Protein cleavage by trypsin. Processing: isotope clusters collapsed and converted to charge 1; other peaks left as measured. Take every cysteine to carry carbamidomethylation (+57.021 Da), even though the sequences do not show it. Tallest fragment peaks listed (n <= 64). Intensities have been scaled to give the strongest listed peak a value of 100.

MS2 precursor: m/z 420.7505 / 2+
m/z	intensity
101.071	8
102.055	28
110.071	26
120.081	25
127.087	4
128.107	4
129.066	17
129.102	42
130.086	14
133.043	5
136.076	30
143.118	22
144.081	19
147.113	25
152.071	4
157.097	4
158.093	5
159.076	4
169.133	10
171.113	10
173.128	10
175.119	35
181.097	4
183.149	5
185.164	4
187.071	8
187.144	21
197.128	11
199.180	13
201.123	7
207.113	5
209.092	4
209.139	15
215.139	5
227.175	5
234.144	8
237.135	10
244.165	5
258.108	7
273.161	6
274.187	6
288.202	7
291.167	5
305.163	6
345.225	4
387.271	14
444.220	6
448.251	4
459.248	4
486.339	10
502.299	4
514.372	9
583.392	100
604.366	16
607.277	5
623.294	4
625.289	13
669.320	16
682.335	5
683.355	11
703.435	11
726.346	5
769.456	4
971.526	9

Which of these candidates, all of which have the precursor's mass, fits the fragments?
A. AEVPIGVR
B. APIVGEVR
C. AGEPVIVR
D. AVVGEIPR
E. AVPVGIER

Answer: C
Matched fragment ions of the b and y series: 3 for A, 3 for B, 8 for C, 3 for D and 3 for E.

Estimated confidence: 0.99
Fragment ions: 101.07 a2; 102.06 imm. E; 129.07 b2; 158.09 y1-NH3; 175.12 y1; 258.11 b3; 274.19 y2; 387.27 y3; 486.34 y4; 583.39 y5; 769.46 y7